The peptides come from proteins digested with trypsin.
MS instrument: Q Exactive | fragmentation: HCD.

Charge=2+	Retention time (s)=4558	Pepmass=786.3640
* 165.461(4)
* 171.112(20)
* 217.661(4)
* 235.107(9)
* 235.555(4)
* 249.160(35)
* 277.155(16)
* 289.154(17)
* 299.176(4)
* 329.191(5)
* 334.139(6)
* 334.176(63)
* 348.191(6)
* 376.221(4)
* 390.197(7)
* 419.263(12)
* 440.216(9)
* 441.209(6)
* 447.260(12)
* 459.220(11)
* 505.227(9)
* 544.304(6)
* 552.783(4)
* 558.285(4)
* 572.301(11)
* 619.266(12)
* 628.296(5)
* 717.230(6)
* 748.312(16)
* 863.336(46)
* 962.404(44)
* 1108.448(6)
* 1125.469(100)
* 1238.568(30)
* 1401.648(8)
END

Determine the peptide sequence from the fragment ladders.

Neutral precursor mass: 1570.713 Da, from m/z 786.3640 at charge 2+.

In the y series, reading runs from the C-terminus and begins at water plus a proton (19.018):
y? 390.197: +371.179 = unidentified residues
y? 505.227: +115.030 = D
y? 619.266: +114.039 = N
y? 748.312: +129.046 = E
y? 863.336: +115.024 = D
y? 962.404: +99.068 = V
y? 1125.469: +163.065 = Y
From the final y ion to the full peptide (MH+): 446.25 = unidentified residues

b ions: N-terminus first, starting mass one proton (1.007):
b2 171.112: +170.105 = a gap that fits A + V, or G + L/I (order open)
b3 334.176: +163.064 = Y
b4 447.260: +113.084 = L/I

Reading, N- to C-terminus: <gap 170.105>YLYVDEND<gap 371.179> (unresolved stretches are given as masses). L is written for L/I.

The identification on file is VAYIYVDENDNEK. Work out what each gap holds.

VA weighs 170.106, for the gap of 170.105.
NEK weighs 371.180, for the gap of 371.179.
Calculated mass 1570.715 Da; observed 1570.713 Da.

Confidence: 99%
Fragment ions:
ion	m/z
b2	171.112
internal AY	235.107
internal YI-CO	249.160
internal YI	277.155
b3	334.176
internal AYI	348.191
internal IYV	376.221
y3	390.197
a4	419.263
internal YIY	440.216
b4	447.260
y4	505.227
y5	619.266
y6	748.312
y7	863.336
y8	962.404
y9-NH3	1108.448
y9	1125.469